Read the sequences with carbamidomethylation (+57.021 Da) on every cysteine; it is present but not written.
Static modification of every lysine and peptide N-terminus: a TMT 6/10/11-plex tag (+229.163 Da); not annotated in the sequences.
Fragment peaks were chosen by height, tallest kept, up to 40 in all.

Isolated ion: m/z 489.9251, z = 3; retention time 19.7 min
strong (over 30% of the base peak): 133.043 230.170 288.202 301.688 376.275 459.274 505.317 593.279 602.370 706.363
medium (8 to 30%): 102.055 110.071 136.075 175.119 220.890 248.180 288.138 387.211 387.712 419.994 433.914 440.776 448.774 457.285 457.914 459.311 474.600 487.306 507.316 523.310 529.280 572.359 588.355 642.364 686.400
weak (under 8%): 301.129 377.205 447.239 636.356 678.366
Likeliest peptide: M(ox)SEICPEK - 99%
Mods: oxidation on M1
Calculated mass: 1466.7515 Da
Explained intensity: 56%
Cleavages seen: 6 of 7
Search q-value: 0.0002
Source protein: Rhodanese domain-containing protein (DQK91_09835, A0A6P1ZHS7)
Measured neutral mass: 1466.753 Da
Order not shown by the fragments: S2-E3
What each peak is:
102.055	imm. E
133.043	imm. C(cam)
230.170	intact tag
301.688	y_3++
376.275	y_1
377.205	b_1
487.306	y_2-H2O
505.317	y_2
529.280	b_3-CH4SO
593.279	b_3
602.370	y_3
642.364	b_4-CH4SO
678.366	a_4
706.363	b_4

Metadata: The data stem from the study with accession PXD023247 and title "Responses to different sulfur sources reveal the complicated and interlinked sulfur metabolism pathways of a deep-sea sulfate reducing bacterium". In terms of species, the sample is from Oceanidesulfovibrio marinus. The proteins underwent trypsin digestion. Acquired on Q Exactive Plus with HCD.